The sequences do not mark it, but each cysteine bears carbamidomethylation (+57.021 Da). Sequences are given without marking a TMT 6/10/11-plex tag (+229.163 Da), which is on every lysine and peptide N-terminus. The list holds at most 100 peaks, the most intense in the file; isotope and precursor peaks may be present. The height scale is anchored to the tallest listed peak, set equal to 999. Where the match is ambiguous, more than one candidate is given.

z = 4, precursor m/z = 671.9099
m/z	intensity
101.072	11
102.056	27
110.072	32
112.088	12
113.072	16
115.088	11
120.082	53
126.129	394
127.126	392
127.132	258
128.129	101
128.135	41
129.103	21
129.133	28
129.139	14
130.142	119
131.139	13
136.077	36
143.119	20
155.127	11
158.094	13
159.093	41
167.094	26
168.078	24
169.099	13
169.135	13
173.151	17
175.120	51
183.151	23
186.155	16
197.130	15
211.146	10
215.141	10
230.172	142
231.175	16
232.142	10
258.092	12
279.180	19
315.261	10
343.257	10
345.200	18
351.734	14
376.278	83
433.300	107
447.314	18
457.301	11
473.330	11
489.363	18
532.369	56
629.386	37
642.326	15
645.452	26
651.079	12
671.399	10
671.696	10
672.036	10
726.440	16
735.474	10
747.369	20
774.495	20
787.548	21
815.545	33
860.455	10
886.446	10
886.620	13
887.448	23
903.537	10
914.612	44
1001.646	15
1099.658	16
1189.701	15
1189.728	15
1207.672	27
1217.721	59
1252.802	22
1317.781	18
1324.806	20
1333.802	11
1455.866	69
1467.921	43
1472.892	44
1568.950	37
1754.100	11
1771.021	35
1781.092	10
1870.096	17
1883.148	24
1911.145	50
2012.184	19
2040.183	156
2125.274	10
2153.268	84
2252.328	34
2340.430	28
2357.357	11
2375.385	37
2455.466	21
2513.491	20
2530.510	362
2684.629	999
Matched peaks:
2684.629 → p
126.129 → reporter
127.126 → reporter
127.132 → reporter
2040.183 → b14
230.172 → intact tag
130.142 → reporter
433.300 → y2
128.129 → reporter
2153.268 → b15
376.278 → y1
1455.866 → b9-NH3
1217.721 → b7
532.369 → y3
1911.145 → b13
1472.892 → b9
914.612 → b4
1467.921 → y11
128.135 → reporter
1568.950 → b10-NH3
1771.021 → y14
2252.328 → b16
815.545 → b3
2340.430 → y17
129.133 → reporter
102.056 → imm E
645.452 → y4
1883.148 → a13
787.548 → a3
774.495 → y5
2012.184 → a14
345.200 → b1
1870.096 → y15
1099.658 → y8
231.175 → intact tag 13C
1189.728 → a7
1001.646 → b5
351.734 → b2++
129.139 → reporter
886.620 → a4
131.139 → reporter
112.088 → imm R-NH3
903.537 → y6
2125.274 → a15
Proposed sequence: DKLVSSEVRLPVEELVGK
Confidence: confident
Could also be: n/a
Modifications: only the fixed ones
Chemical formula: C112[13C]12H213N26[15N]3O35
Share of listed intensity explained: 73%
Bonds covered: 14 of 17
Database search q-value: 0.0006
Protein match: DNA gyrase subunit B (gyrB, Q0KFR6)
Position in protein: 366-383
Precursor neutral mass: 2683.610 Da

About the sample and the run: Organism(s): Cupriavidus necator H16. Conditions of this sample: strain: H16; material: cells. The protease used was trypsin. The mass spectrometer was Q Exactive. Processing: isotope clusters collapsed and converted to charge 1; other peaks left as measured.